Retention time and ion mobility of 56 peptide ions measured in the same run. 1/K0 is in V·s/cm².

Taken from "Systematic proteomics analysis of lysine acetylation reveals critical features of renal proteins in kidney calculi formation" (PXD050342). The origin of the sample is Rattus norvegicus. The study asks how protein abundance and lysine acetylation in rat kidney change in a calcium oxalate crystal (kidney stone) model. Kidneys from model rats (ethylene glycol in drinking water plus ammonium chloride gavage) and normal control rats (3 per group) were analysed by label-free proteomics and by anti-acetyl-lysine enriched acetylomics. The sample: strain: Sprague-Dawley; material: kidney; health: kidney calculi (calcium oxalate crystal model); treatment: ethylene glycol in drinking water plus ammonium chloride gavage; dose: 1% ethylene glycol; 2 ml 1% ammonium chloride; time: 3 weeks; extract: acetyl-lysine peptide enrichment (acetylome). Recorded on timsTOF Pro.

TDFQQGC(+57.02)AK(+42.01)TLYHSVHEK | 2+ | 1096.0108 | 22.0 min | 1.258
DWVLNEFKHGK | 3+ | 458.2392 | 29.4 min | 0.766
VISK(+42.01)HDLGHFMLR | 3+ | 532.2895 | 34.8 min | 0.843
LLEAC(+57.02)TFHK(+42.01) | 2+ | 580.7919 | 29.6 min | 0.927
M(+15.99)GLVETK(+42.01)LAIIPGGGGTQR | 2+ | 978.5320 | 47.5 min | 1.182
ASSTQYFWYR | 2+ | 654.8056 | 35.0 min | 0.950
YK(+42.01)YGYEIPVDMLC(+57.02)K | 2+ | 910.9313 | 49.4 min | 1.130
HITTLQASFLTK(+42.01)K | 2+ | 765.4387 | 33.5 min | 1.070
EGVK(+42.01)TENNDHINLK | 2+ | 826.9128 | 15.5 min | 1.079
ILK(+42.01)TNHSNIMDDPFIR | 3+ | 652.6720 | 38.3 min | 0.870
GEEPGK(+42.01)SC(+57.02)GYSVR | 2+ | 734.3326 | 13.9 min | 1.007
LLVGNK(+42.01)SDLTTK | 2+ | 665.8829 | 28.3 min | 0.991
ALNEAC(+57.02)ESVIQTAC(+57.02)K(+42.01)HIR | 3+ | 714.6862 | 32.9 min | 0.968
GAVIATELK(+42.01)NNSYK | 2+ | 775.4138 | 30.1 min | 1.051
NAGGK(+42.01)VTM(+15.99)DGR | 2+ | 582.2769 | 8.0 min | 0.892
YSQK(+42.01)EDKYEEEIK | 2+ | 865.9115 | 15.7 min | 1.135
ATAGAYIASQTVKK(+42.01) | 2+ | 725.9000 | 21.7 min | 1.073
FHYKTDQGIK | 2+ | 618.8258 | 13.0 min | 0.984
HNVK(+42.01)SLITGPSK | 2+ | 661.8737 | 21.5 min | 0.978
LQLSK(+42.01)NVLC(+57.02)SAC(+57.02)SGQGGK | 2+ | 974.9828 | 34.5 min | 1.186
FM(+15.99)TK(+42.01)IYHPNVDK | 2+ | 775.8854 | 21.4 min | 1.055
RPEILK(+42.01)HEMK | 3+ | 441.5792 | 12.0 min | 0.793
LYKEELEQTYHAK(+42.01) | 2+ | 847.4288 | 21.2 min | 1.102
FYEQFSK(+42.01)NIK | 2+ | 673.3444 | 30.9 min | 1.006
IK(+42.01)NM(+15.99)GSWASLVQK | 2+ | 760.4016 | 34.6 min | 1.036
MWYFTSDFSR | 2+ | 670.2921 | 47.1 min | 0.980
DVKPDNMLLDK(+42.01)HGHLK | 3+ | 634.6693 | 23.8 min | 0.952
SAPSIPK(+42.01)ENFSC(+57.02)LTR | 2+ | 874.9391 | 37.9 min | 1.096
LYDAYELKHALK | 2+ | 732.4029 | 23.6 min | 1.102
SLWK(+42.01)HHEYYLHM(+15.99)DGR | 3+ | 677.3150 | 19.6 min | 0.920
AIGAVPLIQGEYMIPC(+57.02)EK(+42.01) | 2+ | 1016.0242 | 53.5 min | 1.201
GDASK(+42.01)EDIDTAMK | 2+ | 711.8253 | 20.4 min | 0.989
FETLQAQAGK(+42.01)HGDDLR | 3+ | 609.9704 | 21.5 min | 0.896
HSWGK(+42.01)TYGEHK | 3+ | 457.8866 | 8.7 min | 0.783
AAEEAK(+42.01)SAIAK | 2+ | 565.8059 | 12.4 min | 0.893
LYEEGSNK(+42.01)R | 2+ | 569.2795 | 9.0 min | 0.924
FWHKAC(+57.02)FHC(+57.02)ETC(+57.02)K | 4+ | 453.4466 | 9.7 min | 0.809
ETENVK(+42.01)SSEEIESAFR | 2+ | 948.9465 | 34.1 min | 1.143
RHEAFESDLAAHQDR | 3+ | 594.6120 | 13.6 min | 0.906
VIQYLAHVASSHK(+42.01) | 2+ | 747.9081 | 26.7 min | 1.064
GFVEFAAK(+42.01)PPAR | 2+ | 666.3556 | 36.3 min | 0.979
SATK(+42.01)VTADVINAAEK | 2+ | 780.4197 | 30.5 min | 1.083
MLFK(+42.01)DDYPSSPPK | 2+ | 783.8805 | 35.0 min | 1.074
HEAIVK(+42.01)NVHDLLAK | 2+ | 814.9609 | 29.5 min | 1.155
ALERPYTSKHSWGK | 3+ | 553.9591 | 8.7 min | 0.881
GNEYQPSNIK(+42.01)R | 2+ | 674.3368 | 15.1 min | 1.001
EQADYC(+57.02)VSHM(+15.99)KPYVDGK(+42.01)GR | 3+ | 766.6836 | 14.2 min | 0.943
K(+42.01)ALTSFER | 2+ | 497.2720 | 22.6 min | 0.836
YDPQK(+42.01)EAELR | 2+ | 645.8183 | 18.7 min | 0.984
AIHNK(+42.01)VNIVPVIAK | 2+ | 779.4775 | 34.4 min | 1.121
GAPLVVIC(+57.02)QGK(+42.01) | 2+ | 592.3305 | 40.8 min | 0.914
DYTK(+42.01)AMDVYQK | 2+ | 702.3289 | 27.5 min | 0.999
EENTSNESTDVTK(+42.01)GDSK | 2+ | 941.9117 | 8.7 min | 1.120
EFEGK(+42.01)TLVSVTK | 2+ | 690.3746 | 33.9 min | 0.992
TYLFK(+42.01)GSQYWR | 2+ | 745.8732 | 42.9 min | 1.035
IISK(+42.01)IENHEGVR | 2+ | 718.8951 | 16.9 min | 1.031